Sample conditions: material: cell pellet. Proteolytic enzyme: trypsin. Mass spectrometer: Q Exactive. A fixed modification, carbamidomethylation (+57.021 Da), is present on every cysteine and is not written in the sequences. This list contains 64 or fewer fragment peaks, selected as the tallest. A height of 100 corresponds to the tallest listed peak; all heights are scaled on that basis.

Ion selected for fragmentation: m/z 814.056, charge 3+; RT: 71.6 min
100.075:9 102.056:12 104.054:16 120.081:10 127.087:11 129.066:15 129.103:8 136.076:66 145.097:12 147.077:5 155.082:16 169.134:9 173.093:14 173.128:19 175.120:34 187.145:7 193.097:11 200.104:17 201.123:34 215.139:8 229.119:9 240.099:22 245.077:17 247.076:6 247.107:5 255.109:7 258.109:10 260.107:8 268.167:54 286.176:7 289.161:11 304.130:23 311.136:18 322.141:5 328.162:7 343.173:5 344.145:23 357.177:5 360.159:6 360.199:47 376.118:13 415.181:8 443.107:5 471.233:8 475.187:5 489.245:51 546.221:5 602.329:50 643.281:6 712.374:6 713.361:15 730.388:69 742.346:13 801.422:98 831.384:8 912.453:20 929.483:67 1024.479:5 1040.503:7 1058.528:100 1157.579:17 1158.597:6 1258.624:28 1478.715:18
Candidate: ATLMDEVAMGYTVEQAQIEANR
Confidence: near certain
Calculated monoisotopic mass: 2439.1410 Da
Share of listed intensity explained: 90%
Cleavages seen: 15 of 21
Neutral mass: 2439.146 Da
Matched peaks: y1 = 175.12, y2 = 289.16, y3 = 360.20, y4 = 489.25, y5 = 602.33, y6 = 730.39, y7 = 801.42, y8 = 929.48, y9 = 1058.53, y10 = 1157.58, y11 = 1258.62, y13 = 1478.72, b2 = 173.09, b3 = 286.18, b8 = 831.38, y3-NH3 = 343.17, y4-H2O = 471.23, y6-H2O = 712.37, y6-NH3 = 713.36, y6-NH3++ = 357.18, y8-NH3 = 912.45, y9-H2O = 1040.50, b2-H2O = 155.08, b3-H2O = 268.17, b6-H2O = 643.28, b7-H2O = 742.35, a2 = 145.10, int TV-CO = 173.13, int TL-CO = 187.15, int QA = 200.10, int TV = 201.12, int TL = 215.14, int EV = 229.12, int EQ-H2O = 240.10, int DE = 245.08, int MD = 247.08, int EQ = 258.11, int AMG = 260.11, int GYT-H2O = 304.13, int GYT = 322.14, int QAQ = 328.16, int DEV = 344.15, int LMD = 360.16, int MDE = 376.12, int DEVA = 415.18, int MDEV = 475.19, E immonium = 102.06, M immonium = 104.05, Y immonium = 136.08